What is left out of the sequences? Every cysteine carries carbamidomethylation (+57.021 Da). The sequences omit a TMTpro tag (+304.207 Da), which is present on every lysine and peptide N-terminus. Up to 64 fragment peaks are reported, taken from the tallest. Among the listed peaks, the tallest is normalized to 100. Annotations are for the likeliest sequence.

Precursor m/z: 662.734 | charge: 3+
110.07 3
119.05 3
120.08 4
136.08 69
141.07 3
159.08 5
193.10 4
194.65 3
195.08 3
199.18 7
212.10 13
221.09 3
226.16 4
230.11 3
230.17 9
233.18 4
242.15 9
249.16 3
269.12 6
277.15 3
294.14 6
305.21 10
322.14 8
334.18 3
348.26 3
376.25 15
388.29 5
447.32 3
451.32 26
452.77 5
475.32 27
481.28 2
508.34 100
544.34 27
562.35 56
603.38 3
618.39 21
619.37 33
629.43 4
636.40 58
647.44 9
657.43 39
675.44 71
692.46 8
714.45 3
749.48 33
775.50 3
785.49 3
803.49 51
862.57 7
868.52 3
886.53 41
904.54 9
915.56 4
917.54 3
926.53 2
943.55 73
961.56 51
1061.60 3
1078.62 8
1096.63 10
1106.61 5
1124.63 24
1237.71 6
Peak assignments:
451.32 → y1
226.16 → y1(2+)
508.34 → y2
636.40 → y3
749.48 → y4
862.57 → y5
376.25 → b1
475.32 → b2
562.35 → b3
675.44 → b4
803.49 → b5
904.54 → b6
961.56 → b7
1124.63 → b8
1237.71 → b9
618.39 → y3-H2O
619.37 → y3-NH3
544.34 → b3-H2O
657.43 → b4-H2O
785.49 → b5-H2O
886.53 → b6-H2O
943.55 → b7-H2O
1106.61 → b8-H2O
348.26 → a1
447.32 → a2
647.44 → a4
775.50 → a5
1096.63 → a8
141.07 → int TG-H2O
159.08 → int TG
193.10 → int GY-CO
212.10 → int QT-H2O
221.09 → int GY
230.11 → int QT
242.15 → int IQ
249.16 → int YL-CO
277.15 → int YL
322.14 → int TGY
334.18 → int GYL
136.08 → imm(Y)
305.21 → intact tag
Likeliest peptide: AVSIQTGYLIQGK
Est. probability: 99%
Modified residues: only the fixed ones; Share of listed intensity explained: 90%; Organism: Python bivittatus; Neutral mass: 1985.180 Da

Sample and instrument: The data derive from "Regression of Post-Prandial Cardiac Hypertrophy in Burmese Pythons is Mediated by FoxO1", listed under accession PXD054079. The analysed material came from Python bivittatus. Recorded for this sample: material: heart ventricle tissue; mixed: pooled feeding timepoints (TMT multiplex). Peptides were generated by digestion with trypsin. The mass spectrometer was Q Exactive HF-X. Fragment peaks have been charge-reduced to 1+ wherever their charge could be determined.